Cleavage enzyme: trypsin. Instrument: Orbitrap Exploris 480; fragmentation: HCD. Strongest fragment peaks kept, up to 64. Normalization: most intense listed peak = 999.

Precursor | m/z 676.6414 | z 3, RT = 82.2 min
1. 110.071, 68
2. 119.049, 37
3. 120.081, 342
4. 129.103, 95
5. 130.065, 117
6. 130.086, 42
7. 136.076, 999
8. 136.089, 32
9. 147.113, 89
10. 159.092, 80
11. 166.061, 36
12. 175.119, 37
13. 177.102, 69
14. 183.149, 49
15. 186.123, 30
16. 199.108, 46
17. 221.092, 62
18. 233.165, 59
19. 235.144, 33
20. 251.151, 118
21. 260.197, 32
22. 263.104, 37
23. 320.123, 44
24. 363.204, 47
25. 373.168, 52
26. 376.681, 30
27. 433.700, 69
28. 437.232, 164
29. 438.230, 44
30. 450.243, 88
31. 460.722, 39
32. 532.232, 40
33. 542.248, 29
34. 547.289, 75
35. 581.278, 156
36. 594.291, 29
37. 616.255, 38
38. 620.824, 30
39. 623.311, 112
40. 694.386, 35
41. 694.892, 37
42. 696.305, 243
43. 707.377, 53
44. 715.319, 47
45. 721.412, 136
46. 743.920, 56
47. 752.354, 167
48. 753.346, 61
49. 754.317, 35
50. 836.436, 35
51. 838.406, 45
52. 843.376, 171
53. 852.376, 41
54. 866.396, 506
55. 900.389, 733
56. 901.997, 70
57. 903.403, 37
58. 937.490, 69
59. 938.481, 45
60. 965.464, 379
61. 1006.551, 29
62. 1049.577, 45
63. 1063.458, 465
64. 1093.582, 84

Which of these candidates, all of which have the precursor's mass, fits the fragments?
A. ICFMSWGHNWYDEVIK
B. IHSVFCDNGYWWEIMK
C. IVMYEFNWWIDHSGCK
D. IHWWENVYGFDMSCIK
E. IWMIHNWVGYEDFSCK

The answer is D, IHWWENVYGFDMSCIK.

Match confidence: high, 99%
Peak annotations: 110.071 [immonium H], 120.081 [immonium F], 129.103 [y1-H2O], 130.086 [y1-NH3], 136.076 [immonium Y], 147.113 [y1], 159.092 [immonium W], 221.092 [int(YG)], 251.151 [b2], 260.197 [y2], 263.104 [int(FD)], 320.123 [int(GFD)], 363.204 [y3], 373.168 [int(WW)], 376.681 [b5++], 433.700 [b6++], 437.232 [b3], 450.243 [y4], 532.232 [y9++], 581.278 [y5], 616.255 [int(WWEN)], 623.311 [b4], 696.305 [y6], 715.319 [b11-H2O++], 752.354 [b5], 838.406 [a6], 843.376 [y7], 866.396 [b6], 900.389 [y8], 965.464 [b7], 1063.458 [y9]